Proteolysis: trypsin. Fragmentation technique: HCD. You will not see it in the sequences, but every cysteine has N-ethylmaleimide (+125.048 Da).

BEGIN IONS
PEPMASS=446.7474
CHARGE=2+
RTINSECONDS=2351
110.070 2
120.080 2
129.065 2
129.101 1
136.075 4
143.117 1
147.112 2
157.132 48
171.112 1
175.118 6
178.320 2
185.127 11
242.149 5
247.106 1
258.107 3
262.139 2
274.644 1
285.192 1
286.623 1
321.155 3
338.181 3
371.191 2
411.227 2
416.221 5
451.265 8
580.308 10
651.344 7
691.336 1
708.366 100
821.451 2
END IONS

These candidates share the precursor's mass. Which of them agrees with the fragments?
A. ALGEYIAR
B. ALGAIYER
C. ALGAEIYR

C. Compare the matched b and y ions: 8 for A, 8 for B and 10 for C.

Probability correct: 99%
Annotation:
y6 708.37
a2 157.13
b2 185.13
y4 580.31
y3 451.27
y5 651.34
y1 175.12
b3 242.15
imm(Y) 136.08
y2-17 321.16
int(GAE) 258.11
y2 338.18
y7 821.45
y7(2+) 411.23
int(LGAE) 371.19
int(GA) 129.07
int(LG) 171.11
y6-17 691.34
int(LG-28) 143.12